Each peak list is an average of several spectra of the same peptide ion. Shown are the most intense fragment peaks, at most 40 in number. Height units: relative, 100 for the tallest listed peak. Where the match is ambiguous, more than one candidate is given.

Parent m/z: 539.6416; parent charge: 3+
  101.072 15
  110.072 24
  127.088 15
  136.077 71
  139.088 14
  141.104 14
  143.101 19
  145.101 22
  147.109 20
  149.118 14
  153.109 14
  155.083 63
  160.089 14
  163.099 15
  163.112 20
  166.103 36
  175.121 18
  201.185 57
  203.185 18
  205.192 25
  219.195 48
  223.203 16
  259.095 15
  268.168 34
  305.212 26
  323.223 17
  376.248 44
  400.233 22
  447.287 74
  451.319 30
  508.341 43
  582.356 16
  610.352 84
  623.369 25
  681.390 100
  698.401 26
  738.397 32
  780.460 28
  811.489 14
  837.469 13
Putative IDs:
1. [+304.2054]-AAYAVVDDGK[+304.2054] [99%]
Mods: an iTRAQ 8-plex tag on the N-terminus and an iTRAQ 8-plex tag on K10 | Molecular formula: C58[13C]14H117N17[15N]2O22 | From protein: NADP-dependent malic enzyme (maeB, P76558) | Protein positions: 238-247 | Stretches of unproven order: none
Peaks accounted for:
  101.072 15 (unknown)
  110.072 24 (unknown)
  127.088 15 (unknown)
  136.077 71 (immonium Y)
  139.088 14 (unknown)
  141.104 14 (unknown)
  143.101 19 (unknown)
  145.101 22 (unknown)
  147.109 20 (unknown)
  149.118 14 (unknown)
  153.109 14 (unknown)
  155.083 63 (unknown)
  160.089 14 (unknown)
  163.099 15 (unknown)
  163.112 20 (unknown)
  166.103 36 (unknown)
  175.121 18 (unknown)
  201.185 57 (unknown)
  203.185 18 (unknown)
  205.192 25 (unknown)
  219.195 48 (unknown)
  223.203 16 (unknown)
  259.095 15 (unknown)
  268.168 34 (unknown)
  305.212 26 (tag ion)
  323.223 17 (unknown)
  376.248 44 (b1)
  400.233 22 (unknown)
  447.287 74 (b2)
  451.319 30 (y1)
  508.341 43 (y2)
  582.356 16 (a3)
  610.352 84 (b3)
  623.369 25 (y3)
  681.390 100 (b4)
  698.401 26 (unknown)
  738.397 32 (y4)
  780.460 28 (b5)
  811.489 14 (unknown)
  837.469 13 (y5)

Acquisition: In terms of species, the sample is from Escherichia coli. These are HCD spectra.